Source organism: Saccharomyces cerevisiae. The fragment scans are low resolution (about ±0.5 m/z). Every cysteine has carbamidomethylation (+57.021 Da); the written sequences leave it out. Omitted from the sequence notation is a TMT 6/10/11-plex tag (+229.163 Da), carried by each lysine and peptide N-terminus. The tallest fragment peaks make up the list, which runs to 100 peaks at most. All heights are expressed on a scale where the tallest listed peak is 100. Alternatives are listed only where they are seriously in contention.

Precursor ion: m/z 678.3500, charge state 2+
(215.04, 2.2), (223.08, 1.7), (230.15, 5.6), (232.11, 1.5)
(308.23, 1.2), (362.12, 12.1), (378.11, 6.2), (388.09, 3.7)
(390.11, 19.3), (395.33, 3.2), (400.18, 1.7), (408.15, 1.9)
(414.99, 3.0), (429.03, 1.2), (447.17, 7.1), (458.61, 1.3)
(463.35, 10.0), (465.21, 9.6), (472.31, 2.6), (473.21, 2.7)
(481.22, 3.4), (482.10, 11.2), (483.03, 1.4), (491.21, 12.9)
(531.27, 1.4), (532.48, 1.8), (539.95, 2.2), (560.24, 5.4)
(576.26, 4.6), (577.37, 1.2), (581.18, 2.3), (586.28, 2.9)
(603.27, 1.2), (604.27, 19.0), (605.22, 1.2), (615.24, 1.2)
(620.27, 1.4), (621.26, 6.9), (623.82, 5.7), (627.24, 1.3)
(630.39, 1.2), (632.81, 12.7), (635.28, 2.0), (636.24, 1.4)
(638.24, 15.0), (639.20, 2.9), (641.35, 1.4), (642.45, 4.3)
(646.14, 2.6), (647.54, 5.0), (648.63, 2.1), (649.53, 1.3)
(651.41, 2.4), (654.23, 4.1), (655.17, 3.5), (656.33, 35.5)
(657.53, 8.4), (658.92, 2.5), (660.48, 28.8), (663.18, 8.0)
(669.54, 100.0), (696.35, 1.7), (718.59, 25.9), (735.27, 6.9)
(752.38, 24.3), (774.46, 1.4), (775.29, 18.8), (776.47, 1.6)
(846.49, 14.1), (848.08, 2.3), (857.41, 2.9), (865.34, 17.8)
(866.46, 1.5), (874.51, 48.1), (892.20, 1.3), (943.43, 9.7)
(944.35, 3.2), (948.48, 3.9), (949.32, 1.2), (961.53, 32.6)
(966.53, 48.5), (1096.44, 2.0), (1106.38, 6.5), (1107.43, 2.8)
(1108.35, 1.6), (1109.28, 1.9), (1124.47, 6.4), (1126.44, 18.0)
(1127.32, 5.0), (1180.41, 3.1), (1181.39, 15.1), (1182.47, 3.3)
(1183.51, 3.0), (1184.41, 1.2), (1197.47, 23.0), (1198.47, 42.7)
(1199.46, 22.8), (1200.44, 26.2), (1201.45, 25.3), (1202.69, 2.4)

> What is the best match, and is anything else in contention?
#1 CTINGVSYGR (very high)

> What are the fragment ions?
395.33 (y3) | 482.10 (y4) | 581.18 (y5) | 638.24 (y6) | 752.38 (y7) | 865.34 (y8) | 966.53 (y9) | 390.11 (b1) | 491.21 (b2) | 604.27 (b3) | 718.59 (b4) | 775.29 (b5) | 874.51 (b6) | 961.53 (b7) | 1124.47 (b8) | 1181.39 (b9) | 215.04 (y2-NH3) | 378.11 (y3-NH3) | 465.21 (y4-NH3) | 621.26 (y6-NH3) | 735.27 (y7-NH3) | 948.48 (y9-H2O) | 473.21 (b2-H2O) | 586.28 (b3-H2O) | 857.41 (b6-NH3) | 943.43 (b7-H2O) | 1106.38 (b8-H2O) | 362.12 (a1) | 463.35 (a2) | 576.26 (a3) | 846.49 (a6) | 669.54 (p-H2O^2) | 483.03 (y4 iso1) | 605.22 (b3 iso1) | 639.20 (y6 iso1) | 776.47 (b5 iso1) | 866.46 (y8 iso1) | 1182.47 (b9 iso1)

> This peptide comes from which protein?
Phospholipid-transporting ATPase DNF2 (DNF2, Q12675), residues 727 to 736; it is shared, with other genes numbering 1.

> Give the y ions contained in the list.
y3, y4, y5, y6, y7, y8 and y9.